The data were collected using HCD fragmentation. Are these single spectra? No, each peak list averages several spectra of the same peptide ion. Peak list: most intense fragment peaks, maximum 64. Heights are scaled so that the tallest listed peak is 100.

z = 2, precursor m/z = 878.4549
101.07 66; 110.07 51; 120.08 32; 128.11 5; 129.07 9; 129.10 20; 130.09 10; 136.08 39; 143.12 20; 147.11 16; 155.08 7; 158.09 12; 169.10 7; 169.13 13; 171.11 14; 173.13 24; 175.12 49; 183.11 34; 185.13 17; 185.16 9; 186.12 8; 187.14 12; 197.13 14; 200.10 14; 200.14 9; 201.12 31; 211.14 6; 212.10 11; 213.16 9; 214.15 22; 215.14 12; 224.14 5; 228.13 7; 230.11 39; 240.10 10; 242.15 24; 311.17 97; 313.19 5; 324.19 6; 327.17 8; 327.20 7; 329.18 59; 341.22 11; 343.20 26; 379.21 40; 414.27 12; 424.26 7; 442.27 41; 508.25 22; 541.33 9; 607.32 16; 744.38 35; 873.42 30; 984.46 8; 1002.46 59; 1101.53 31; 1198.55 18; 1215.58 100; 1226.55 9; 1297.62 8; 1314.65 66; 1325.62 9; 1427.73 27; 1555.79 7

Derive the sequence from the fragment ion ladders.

The precursor ion at m/z 878.4549 carries charge 2+, so its neutral mass is 1754.895 Da.

y ions, from the C-terminus, starting at water plus a proton (19.018):
y1 175.12: +156.10 = R
y3 379.21: +204.09 = maybe F + G; order not shown
y4 508.25: +129.04 = E
y5 607.32: +99.07 = V
y6 744.38: +137.06 = H
y7 873.42: +129.04 = E
y8 1002.46: +129.04 = E
y9 1101.53: +99.07 = V
y10 1215.58: +114.05 = N
y11 1314.65: +99.07 = V
y12 1427.73: +113.08 = L/I
y13 1555.79: +128.06 = Q
From the final y ion to the whole peptide (MH+): 200.11 = maybe L/I + S, or T + V; order not shown

b series, read from the N-terminus, starting from a proton (1.007):
b2 201.12: +200.11 = maybe L/I + S, or T + V; order not shown
b3 329.18: +128.06 = Q
b4 442.27: +113.09 = L/I
b5 541.33: +99.06 = V

Combined: <200.11>QLVNVEEHVE<204.09>R. These steps give only the mass of each gap. Leu and Ile weigh the same, so both are written L.

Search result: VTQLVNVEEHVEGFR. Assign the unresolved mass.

200.11 Da is VT, whose residues add up to 200.116.
204.09 Da is GF, whose residues add up to 204.090.
Calculated mass 1754.895 Da; observed 1754.895 Da.

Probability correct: 0.99
Matched peaks: 175.12 -> y1, 379.21 -> y3, 508.25 -> y4, 607.32 -> y5, 744.38 -> y6, 873.42 -> y7, 1002.46 -> y8, 1101.53 -> y9, 1215.58 -> y10, 1314.65 -> y11, 1427.73 -> y12, 1555.79 -> y13, 201.12 -> b2, 329.18 -> b3, 442.27 -> b4, 541.33 -> b5, 158.09 -> y1-NH3, 984.46 -> y8-H2O, 1198.55 -> y10-NH3, 1297.62 -> y11-NH3, 183.11 -> b2-H2O, 311.17 -> b3-H2O, 424.26 -> b4-H2O, 173.13 -> a2, 414.27 -> a4, 185.16 -> internal-LV-CO, 212.10 -> internal-TQ-H2O, 213.16 -> internal-LV, 214.15 -> internal-QL-CO, 230.11 -> internal-TQ, 242.15 -> internal-QL, 313.19 -> internal-VNV, 327.20 -> internal-LVN, 341.22 -> internal-QLV, 343.20 -> internal-TQL, 101.07 -> imm(Q), 110.07 -> imm(H), 120.08 -> imm(F)